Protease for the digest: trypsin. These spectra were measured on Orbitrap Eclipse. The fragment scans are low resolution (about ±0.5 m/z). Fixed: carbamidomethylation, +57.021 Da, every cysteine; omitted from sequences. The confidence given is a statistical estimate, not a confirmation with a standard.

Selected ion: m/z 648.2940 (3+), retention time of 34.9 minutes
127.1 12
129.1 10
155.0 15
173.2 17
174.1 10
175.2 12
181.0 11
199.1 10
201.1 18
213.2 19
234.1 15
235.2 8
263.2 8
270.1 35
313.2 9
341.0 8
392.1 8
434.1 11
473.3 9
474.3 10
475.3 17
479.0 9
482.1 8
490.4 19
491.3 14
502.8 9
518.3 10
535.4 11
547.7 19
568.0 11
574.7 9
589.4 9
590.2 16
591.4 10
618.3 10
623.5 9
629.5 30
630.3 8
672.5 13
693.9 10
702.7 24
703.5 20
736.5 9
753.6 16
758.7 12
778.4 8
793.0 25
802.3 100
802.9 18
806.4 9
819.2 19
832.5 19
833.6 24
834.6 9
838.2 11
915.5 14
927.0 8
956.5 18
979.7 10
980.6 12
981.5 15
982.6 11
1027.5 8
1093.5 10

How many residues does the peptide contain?
Length: 18 residues.

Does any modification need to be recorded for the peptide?
No modifications to list.

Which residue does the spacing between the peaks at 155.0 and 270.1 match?
Difference 115.1, in line with aspartate (D) (residue mass 115.0).

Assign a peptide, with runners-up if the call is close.
GPDAPTFTEAHFHTGSDR
Certainty: 99%

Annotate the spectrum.
* 802.3 = y_14 2+
* 270.1 = b_3
* 629.5 = y_11 2+ or y_17 3+
* 956.5 = y_8
* 753.6 = y_13 2+
* 155.0 = b_2
* 672.5 = y_6
* 175.2 = y_1
* 127.1 = a_2
* 535.4 = y_5
* 434.1 = y_4
* 502.8 = y_13 3+
* 479.0 = y_8 2+
* 341.0 = b_4
* 1027.5 = y_9

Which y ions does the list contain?
y1, y4, y5, y6, y8, y9, y13 and y14.

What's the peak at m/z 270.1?
mz=270.1; ion=b_3; description=the first 3 residues (GPD), charge 1+